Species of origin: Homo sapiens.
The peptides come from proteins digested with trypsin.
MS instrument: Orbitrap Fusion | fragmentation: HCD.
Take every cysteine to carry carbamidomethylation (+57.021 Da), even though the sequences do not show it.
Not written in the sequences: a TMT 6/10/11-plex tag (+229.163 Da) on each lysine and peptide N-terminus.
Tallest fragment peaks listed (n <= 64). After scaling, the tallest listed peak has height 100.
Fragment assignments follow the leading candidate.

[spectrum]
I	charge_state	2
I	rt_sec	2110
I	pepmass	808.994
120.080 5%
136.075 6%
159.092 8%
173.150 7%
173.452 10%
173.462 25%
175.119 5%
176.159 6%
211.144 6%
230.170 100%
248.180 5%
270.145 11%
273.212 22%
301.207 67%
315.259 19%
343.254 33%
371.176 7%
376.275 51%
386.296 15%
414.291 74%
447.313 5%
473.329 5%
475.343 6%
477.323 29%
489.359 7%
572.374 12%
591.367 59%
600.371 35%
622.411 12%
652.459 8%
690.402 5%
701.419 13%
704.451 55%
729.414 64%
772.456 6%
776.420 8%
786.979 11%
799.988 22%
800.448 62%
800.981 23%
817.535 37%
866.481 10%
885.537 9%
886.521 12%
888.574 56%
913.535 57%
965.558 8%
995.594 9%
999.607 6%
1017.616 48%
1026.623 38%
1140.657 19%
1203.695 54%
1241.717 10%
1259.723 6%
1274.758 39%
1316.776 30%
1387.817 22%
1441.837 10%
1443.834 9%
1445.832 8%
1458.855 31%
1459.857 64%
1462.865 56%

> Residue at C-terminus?
The residue is lysine (K).

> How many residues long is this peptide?
It contains 10 residues.

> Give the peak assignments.
y1: 376.275
y2: 477.323
y3: 591.367
y4: 704.451
y5: 817.535
y6: 888.574
y7: 1017.616
y8: 1203.695
y9: 1316.776
b1: 301.207
b2: 414.291
b3: 600.371
b4: 729.414
b5: 800.448
b6: 913.535
b7: 1026.623
b8: 1140.657
b9: 1241.717
y7-H2O: 999.607
a1: 273.212
a2: 386.296
a3: 572.374
a4: 701.419
a5: 772.456
a6: 885.537
prec-H2O++: 799.988
W immonium: 159.092
tag ion: 230.170

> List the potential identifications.
ALWEALLNTK (0.99)

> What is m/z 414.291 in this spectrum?
The ion at m/z 414.291 is b2, corresponding to the first 2 residues (AL), charge 1+.

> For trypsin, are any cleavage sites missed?
No, none.